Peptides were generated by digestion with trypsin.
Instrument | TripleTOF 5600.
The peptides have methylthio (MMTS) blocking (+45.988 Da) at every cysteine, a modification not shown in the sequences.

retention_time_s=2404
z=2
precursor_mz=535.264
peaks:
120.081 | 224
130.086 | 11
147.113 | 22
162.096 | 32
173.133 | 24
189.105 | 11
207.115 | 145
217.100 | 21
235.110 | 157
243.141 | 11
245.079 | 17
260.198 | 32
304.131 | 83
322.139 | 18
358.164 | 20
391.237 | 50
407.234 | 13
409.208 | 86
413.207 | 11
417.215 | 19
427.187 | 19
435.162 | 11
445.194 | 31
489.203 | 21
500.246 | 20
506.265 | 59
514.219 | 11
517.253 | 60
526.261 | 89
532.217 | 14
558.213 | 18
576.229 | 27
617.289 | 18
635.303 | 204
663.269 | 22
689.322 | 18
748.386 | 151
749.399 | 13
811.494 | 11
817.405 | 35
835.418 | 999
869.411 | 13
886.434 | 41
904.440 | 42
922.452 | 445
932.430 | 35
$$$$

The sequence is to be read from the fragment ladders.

The precursor appears at m/z 535.264 with charge 2+; its neutral mass is 1068.513 Da.

In the y series, reading runs from the C-terminus and begins at water plus a proton (19.018):
y1 147.113: +128.095 = K
y2 260.198: +113.085 = L/I
y3 391.237: +131.039 = M
y4 506.265: +115.028 = D
y5 635.303: +129.038 = E
y6 748.386: +113.083 = L/I
y7 835.418: +87.032 = S
y8 922.452: +87.034 = S
Interval from the last y ion to the full peptide (MH+): 147.07 = F

The b ladder begins at 1.007 (a proton) and is read from the N-terminus:
b2 235.110: +234.103 = maybe A + Y, or F + S, or H + P; order not shown
b3 322.139: +87.029 = S

The matched sequence, FSSLEDMIK, has a theoretical mass of 1068.516 Da. The masses do not tell L from I, so that choice is not read from the ladders.

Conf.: 99%
What each peak is:
835.42: y(7)
922.45: y(8)
120.08: imm F
635.30: y(5)
235.11: b(2)
748.39: y(6)
207.12: a(2)
526.26: precursor-H2O 2+
409.21: y(7)-H2O 2+
304.13: b(3)-H2O
506.27: y(4)
391.24: y(3)
904.44: y(8)-H2O
817.41: y(7)-H2O
260.20: y(2)
445.19: internal-SLED
147.11: y(1)
217.10: b(2)-H2O
489.20: internal-LEDM
358.16: internal-LED
417.22: b(4)-H2O
617.29: y(5)-H2O
322.14: b(3)
245.08: internal-ED
749.40: y(6) iso1
130.09: y(1)-NH3